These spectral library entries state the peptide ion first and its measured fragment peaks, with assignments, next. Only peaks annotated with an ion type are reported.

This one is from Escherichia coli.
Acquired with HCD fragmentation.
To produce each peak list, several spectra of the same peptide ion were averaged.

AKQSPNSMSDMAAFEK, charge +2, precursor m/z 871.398
120.082 / 1249 (immonium F)
129.103 / 9236 (y1-H2O)
130.087 / 1054 (y1-NH3)
147.114 / 2530 (y1)
182.130 / 509 (b2-H2O)
198.089 / 670 (internal QS-H2O)
200.141 / 5526 (b2)
212.105 / 681 (internal PN)
216.100 / 1297 (internal QS)
258.147 / 1725 (y2-H2O)
276.158 / 1890 (y2)
310.190 / 1609 (b3-H2O)
311.174 / 513 (b3-NH3)
328.200 / 4134 (b3)
344.196 / 598 (internal KQS)
397.221 / 663 (b4-H2O)
398.207 / 738 (b4-NH3)
415.233 / 3441 (b4)
423.228 / 2797 (y3)
494.264 / 2087 (y4)
565.303 / 1296 (y5)
664.290 / 1934 (y12++)
696.343 / 2458 (y6)
707.807 / 480 (y13++)
762.832 / 1566 (y14-H2O++)
811.371 / 886 (y7)
835.886 / 1244 (y15++)
844.413 / 652 (b8)
862.394 / 1777 (prec-H2O++)
862.889 / 2308 (prec-NH3++)
898.404 / 2687 (y8)
1029.447 / 1436 (y9)
1046.468 / 831 (b10)
1116.479 / 1636 (y10)
1230.532 / 1240 (y11)
1319.587 / 1179 (b13)
1327.576 / 10000 (y12)
1396.604 / 649 (y13-H2O)
1414.607 / 6010 (y13)
1525.644 / 1657 (y14-NH3)
1542.673 / 1082 (y14)
Match probability: 99%

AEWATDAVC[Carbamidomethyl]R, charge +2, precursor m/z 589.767
158.094 / 1043 (y1-NH3)
159.092 / 10000 (immonium W)
173.092 / 2769 (a2)
175.119 / 3741 (y1)
201.088 / 1997 (b2)
318.124 / 1046 (y2-NH3)
335.151 / 973 (y2)
387.168 / 1113 (b3)
434.219 / 1344 (y3)
505.256 / 4860 (y4)
620.286 / 2169 (y5)
721.332 / 6300 (y6)
774.359 / 1084 (y7-H2O)
792.368 / 6620 (y7)
978.451 / 2804 (y8)
Match probability: 99%

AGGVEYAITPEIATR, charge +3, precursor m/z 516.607
129.067 / 942 (b2)
136.076 / 1571 (immonium Y)
158.093 / 1014 (a3)
175.120 / 2607 (y1)
186.089 / 955 (b3)
257.161 / 1298 (a4)
285.156 / 578 (b4)
340.188 / 536 (internal PEI)
343.696 / 4072 (y6++)
346.141 / 809 (internal EYA-H2O)
347.203 / 1862 (y3)
364.150 / 622 (internal EYA)
414.199 / 707 (b5)
460.289 / 4409 (y4)
577.264 / 898 (b6)
589.331 / 3130 (y5)
648.299 / 1713 (b7)
686.385 / 10000 (y6)
787.436 / 2303 (y7)
900.510 / 576 (y8)
Match probability: 99%

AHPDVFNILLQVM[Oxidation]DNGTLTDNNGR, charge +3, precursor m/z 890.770
101.071 / 2582 (immonium Q)
110.071 / 3137 (immonium H)
120.081 / 6947 (immonium F)
175.119 / 4488 (y1)
181.109 / 1268 (a2)
209.104 / 8007 (b2)
232.140 / 1239 (y2)
242.150 / 2707 (internal LQ)
447.728 / 3565 (b8++)
460.227 / 3501 (y4)
504.270 / 3268 (b9++)
575.252 / 3840 (y5)
667.315 / 1831 (b6)
676.301 / 7753 (y6)
686.348 / 1729 (internal PDVFNI)
781.357 / 5624 (b7)
782.372 / 3053 (b7 13C)
789.384 / 5509 (y7)
881.943 / 1837 (b16-H2O++)
894.448 / 10000 (b8)
947.458 / 4573 (y9)
1007.528 / 9461 (b9)
1061.504 / 3195 (y10)
1120.611 / 4585 (b10)
1159.510 / 1555 (y11-NH3)
1176.530 / 3955 (y11)
1248.668 / 2709 (b11)
1259.571 / 2449 (y12-CH4SO)
1323.562 / 3452 (y12)
1422.636 / 1729 (y13)
Match probability: 99%

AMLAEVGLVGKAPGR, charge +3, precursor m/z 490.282
102.055 / 676 (immonium E)
104.053 / 1011 (immonium M)
127.087 / 10000 (internal PG-CO)
141.102 / 962 (internal AP-CO)
143.118 / 832 (internal GL-CO)
155.081 / 530 (internal PG)
157.133 / 1670 (internal LA-CO)
158.092 / 403 (y1-NH3)
169.097 / 665 (internal AP)
171.113 / 512 (internal GL)
173.092 / 891 (internal AE-CO)
175.090 / 7285 (a2)
175.118 / 2122 (y1)
185.128 / 2300 (internal LA)
186.122 / 458 (internal GK)
201.087 / 1692 (internal AE)
201.123 / 1901 (internal EV-CO)
203.085 / 4817 (b2)
217.137 / 1166 (internal ML-CO)
229.118 / 690 (internal EV)
245.131 / 497 (internal ML)
286.139 / 938 (internal EVG)
300.155 / 459 (internal AEV)
314.170 / 1895 (internal LAE)
316.168 / 983 (b3)
329.192 / 1792 (y3)
342.710 / 856 (y7++)
357.176 / 787 (internal AEVG)
400.229 / 1946 (y4)
427.763 / 2062 (y9++)
477.298 / 2610 (y10++)
528.324 / 961 (y5)
532.813 / 868 (y11-H2O++)
541.820 / 2286 (y11++)
577.337 / 4402 (y12++)
585.346 / 6235 (y6)
633.879 / 2605 (y13++)
684.416 / 3804 (y7)
797.498 / 1009 (y8)
854.520 / 4082 (y9)
953.585 / 1310 (y10)
1082.626 / 596 (y11)
Match probability: 99%

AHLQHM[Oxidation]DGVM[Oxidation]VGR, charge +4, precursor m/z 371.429
110.072 / 10000 (immonium H)
112.087 / 1219 (immonium R-NH3)
158.092 / 1732 (y1-NH3)
175.119 / 6392 (y1)
181.108 / 1560 (a2)
209.104 / 5571 (b2)
215.114 / 1411 (y2-NH3)
217.114 / 2101 (b4-NH3++)
232.141 / 8022 (y2)
294.154 / 1165 (b5++)
322.185 / 1562 (b3)
331.209 / 9912 (y3)
355.428 / 862 (prec-CH4SO++++)
355.679 / 1404 (prec-CH4SO++++ 13C)
355.931 / 938 (prec-CH4SO++++ 13C2)
414.244 / 2294 (y4-CH4SO)
425.187 / 2581 (b7++)
450.243 / 832 (b4)
453.697 / 8472 (b8++)
478.245 / 1722 (y4)
503.232 / 2727 (b9++)
Match probability: 99%